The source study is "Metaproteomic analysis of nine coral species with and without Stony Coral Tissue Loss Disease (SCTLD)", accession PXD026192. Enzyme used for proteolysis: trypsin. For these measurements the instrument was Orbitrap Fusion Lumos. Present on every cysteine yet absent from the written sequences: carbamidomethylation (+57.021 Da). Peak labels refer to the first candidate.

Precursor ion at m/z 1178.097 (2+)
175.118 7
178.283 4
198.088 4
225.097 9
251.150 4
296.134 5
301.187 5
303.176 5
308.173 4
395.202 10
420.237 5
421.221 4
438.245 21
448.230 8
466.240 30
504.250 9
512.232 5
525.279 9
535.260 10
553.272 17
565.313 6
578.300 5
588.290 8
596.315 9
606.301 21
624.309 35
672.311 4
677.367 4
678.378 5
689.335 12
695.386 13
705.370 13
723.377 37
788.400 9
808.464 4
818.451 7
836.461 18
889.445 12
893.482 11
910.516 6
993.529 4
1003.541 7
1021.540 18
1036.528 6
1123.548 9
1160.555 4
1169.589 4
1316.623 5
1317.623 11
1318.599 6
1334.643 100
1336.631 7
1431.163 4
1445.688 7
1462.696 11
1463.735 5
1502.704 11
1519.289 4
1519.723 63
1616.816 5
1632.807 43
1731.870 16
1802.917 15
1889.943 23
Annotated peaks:
y1	175.118
b3-H2O	198.088
internal HS	225.097
internal LH	251.150
internal HSA	296.134
y3	303.176
internal GLH	308.173
internal GLHS	395.202
a5	438.245
b5-H2O	448.230
b5	466.240
y5	504.250
a6	525.279
b6-H2O	535.260
b6	553.272
a7	596.315
b7-H2O	606.301
b7	624.309
y7-NH3	672.311
y7	689.335
a8	695.386
b8-H2O	705.370
b8	723.377
y8	788.400
a9	808.464
b9-H2O	818.451
b9	836.461
y9	889.445
b10	893.482
b11	1021.540
y11	1123.548
parent-NH3 2+	1169.589
y13-H2O	1316.623
y13-NH3	1317.623
y13	1334.643
y14	1462.696
y15-NH3	1502.704
y15	1519.723
y16	1632.807
y17	1731.870
y18	1802.917
y19	1889.943
Hits:
* GTGLHSAVLGQPNSFTVNASNAGR, 0.99
Theoretical neutral mass: 2354.1727 Da
Share of listed intensity explained: 85%
Backbone bonds with an ion: 14 of 23
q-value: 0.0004